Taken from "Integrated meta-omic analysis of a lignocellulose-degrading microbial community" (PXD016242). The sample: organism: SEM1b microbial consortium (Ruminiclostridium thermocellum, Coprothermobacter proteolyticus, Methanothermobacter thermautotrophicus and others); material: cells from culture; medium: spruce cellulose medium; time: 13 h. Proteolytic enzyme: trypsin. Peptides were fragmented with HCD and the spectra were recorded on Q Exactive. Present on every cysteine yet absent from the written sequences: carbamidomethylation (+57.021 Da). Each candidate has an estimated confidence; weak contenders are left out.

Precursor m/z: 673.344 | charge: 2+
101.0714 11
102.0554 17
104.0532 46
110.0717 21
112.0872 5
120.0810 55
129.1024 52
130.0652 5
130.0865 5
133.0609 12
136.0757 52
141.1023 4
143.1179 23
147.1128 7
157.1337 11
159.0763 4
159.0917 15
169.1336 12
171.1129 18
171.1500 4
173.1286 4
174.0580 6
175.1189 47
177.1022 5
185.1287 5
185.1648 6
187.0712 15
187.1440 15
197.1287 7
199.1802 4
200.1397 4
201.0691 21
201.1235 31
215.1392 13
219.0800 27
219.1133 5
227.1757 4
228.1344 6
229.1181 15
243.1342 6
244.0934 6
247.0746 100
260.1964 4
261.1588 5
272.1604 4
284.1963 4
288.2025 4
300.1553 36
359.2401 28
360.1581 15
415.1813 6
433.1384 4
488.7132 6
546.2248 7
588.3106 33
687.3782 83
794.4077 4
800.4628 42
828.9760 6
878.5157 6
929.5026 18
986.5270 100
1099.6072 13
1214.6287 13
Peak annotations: 175.12 [y1 +R]; 288.20 [y2 +I]; 359.24 [y3 +A]; 588.31 [y5 +ND]; 687.38 [y6 +V]; 800.46 [y7 +I]; 929.50 [y8 +E]; 986.53 [y9 +G]; 1099.61 [y10 +I]; 1214.63 [y11 +D]; 247.07 [b2 +MD]; 360.16 [b3 +I]; 546.22 [b5 +GE]; 219.08 [a2]; 143.12 [int IG-CO]; 157.13 [int AI-CO]; 159.08 [int GE-CO]; 171.11 [int IG]; 185.13 [int AI]; 187.07 [int GE]; 201.12 [int DI-CO]; 215.14 [int EI-CO]; 229.12 [int DI]; 243.13 [int EI]; 300.16 [int IGE]; 415.18 [int DIGE]; 102.06 [immonium E]; 104.05 [immonium M]; 112.09 [immonium R-NH3]
Proposed sequence: MDIGEIVNDAIR
Reliability: high
Modified residues: none
Backbone bonds with an ion: 10 of 11
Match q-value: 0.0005
Order not fixed by the main ion series: N8-D9